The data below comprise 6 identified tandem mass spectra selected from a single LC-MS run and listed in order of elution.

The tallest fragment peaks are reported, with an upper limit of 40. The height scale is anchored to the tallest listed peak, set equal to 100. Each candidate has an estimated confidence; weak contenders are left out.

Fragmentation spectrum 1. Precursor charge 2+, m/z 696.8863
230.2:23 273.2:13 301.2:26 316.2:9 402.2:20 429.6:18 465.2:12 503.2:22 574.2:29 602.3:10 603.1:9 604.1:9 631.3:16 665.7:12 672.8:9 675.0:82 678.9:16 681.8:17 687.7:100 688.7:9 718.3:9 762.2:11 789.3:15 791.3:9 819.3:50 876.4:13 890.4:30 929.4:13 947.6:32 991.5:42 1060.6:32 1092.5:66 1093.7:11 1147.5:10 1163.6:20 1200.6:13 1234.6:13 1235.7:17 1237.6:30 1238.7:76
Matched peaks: 273.2: a1 | 301.2: b1 | 316.2: y3-NH3 | 402.2: b2 | 503.2: b3 | 574.2: b4 | 604.1: y6 | 631.3: b5 | 675.0: y7 | 687.7: precursor-H2O(2+) | 718.3: b6 | 762.2: y8 | 789.3: b7 | 819.3: y9 | 876.4: b8 | 890.4: y10 | 929.4: b9-H2O | 947.6: b9 | 991.5: y11 | 1060.6: b10 | 1092.5: y12 | 1093.7: y12+i | 1147.5: b11 | 1200.6: b12-H2O
Candidates:
1. [TMT6plex]-ATTAGSASAISAR (99%)
Share of listed intensity explained: 69%
Order taken from the database: A12-R13

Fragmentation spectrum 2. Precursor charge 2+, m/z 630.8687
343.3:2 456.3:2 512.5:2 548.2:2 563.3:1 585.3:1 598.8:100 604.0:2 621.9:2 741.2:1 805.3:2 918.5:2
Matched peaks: 343.3: b1 | 456.3: b2 | 621.9: precursor-H2O(2+) | 918.5: y9
Candidates:
1. [TMT6plex]-LIAAGM[Oxidation]NVAR (90%)
Share of listed intensity explained: 7%
Order taken from the database: A3-R10

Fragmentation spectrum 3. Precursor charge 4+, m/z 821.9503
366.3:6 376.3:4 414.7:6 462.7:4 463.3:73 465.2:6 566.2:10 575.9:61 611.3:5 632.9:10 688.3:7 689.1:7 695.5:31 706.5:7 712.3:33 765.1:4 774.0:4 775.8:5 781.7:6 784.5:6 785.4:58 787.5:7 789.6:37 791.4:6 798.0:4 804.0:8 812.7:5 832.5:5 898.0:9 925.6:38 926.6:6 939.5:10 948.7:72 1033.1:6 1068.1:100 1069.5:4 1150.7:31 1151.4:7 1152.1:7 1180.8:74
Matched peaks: 366.3: y4(2+) | 376.3: y1 | 463.3: y6(2+) | 575.9: y8(2+) | 695.5: y11(2+) | 781.7: y13(2+) | 785.4: b11(2+) | 898.0: b14(2+) | 925.6: y6 | 926.6: y6+i | 939.5: b15-H2O(2+) | 948.7: b15(2+) | 1068.1: b18(2+) | 1150.7: y8 | 1180.8: b20(2+)
Candidates:
1. [TMT6plex]-QDK[TMT6plex]EAATPAAQPGATPAAPQPPPEEK[TMT6plex] (90%)
Share of listed intensity explained: 73%
Order taken from the database: Q1-Q11, P12-G13, P16-A18, P19-Q20, P23-E25

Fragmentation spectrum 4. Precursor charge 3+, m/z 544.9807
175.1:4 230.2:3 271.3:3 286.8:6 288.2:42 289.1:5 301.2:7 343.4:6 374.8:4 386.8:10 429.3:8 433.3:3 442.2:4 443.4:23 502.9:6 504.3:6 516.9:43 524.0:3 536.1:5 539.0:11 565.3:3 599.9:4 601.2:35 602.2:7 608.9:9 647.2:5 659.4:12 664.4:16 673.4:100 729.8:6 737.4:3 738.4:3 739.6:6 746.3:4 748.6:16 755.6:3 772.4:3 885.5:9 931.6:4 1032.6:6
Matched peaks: 175.1: y1 | 286.8: b3(2+) | 288.2: y2 | 301.2: y5(2+) | 343.4: b4(2+) | 374.8: y6(2+) | 386.8: b5(2+) | 443.4: b2 or b6(2+) | 504.3: y4 | 516.9: b7(2+) | 539.0: precursor-H2O(3+) | 565.3: b8(2+) | 599.9: b9-H2O(2+) | 601.2: y5 | 602.2: y5+i | 608.9: b9(2+) | 664.4: b10-H2O(2+) | 673.4: b10(2+) | 729.8: b11(2+) | 748.6: y6 | 772.4: b5 | 885.5: b6 | 1032.6: b7
Candidates:
1. [TMT6plex]-RGELSIFPSEIR (99%)
Share of listed intensity explained: 82%
Order taken from the database: R1-E3

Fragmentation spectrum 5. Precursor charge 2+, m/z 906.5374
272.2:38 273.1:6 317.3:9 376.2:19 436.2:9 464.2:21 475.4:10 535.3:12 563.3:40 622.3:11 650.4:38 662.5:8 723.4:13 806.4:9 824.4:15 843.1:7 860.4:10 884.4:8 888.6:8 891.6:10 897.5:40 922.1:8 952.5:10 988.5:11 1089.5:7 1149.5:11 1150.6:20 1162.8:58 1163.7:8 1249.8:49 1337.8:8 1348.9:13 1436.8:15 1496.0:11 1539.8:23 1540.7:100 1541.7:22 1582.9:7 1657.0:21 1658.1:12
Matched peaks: 317.3: b1 | 376.2: y1 | 436.2: a2 | 464.2: b2 | 475.4: y2 | 535.3: a3 | 563.3: b3 | 622.3: y3 | 650.4: b4 | 723.4: y4 | 806.4: y5-H2O | 824.4: y5 | 860.4: b6 | 897.5: precursor-H2O(2+) | 952.5: y6 | 988.5: b7 | 1089.5: b8 | 1162.8: y8 | 1163.7: y8+i | 1249.8: y9 | 1337.8: b10 | 1348.9: y10 | 1436.8: b11 | 1496.0: y11
Candidates:
1. [TMT6plex]-SFVSPLQTTFVK[TMT6plex] (99%)
Share of listed intensity explained: 59%
Order taken from the database: P5-L6

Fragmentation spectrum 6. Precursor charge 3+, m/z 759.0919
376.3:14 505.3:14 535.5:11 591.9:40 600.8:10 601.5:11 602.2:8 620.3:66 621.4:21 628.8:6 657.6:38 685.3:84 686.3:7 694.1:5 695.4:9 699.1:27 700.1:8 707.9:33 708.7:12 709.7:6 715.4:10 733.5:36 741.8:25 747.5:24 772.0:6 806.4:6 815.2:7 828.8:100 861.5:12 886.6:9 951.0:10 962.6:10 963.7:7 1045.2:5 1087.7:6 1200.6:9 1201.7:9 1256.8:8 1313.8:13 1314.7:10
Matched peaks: 376.3: y1 | 505.3: y2 | 535.5: b7-H2O(2+) | 591.9: b8-H2O(2+) | 600.8: b8(2+) | 620.3: y3 | 621.4: y3+i | 657.6: b9(2+) | 695.4: y10(2+) | 699.1: b10-H2O(2+) | 707.9: b10(2+) | 715.4: y4-H2O | 733.5: y4 | 772.0: b11(2+) | 828.8: b12(2+) | 861.5: y5 | 886.6: b5 | 951.0: b14(2+) | 962.6: y6 | 963.7: y6+i | 1087.7: b7 | 1200.6: b8 | 1313.8: b9 | 1314.7: b9+i
Candidates:
1. [TMT6plex]-LIEDWNSLLTQIDEK[TMT6plex] (99%)
Share of listed intensity explained: 69%
Order taken from the database: L1-W5, N6-S7

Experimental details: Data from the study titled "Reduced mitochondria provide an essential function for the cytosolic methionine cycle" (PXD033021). Source species: Paratrimastix pyriformis. Recorded for this sample: material: cells; tmt channels: differential centrifugation subcellular fractions (LOPIT). The protease here was trypsin. The instrument was Orbitrap Fusion, and the fragmentation method was CID. Fragment tolerance: 0.5 m/z.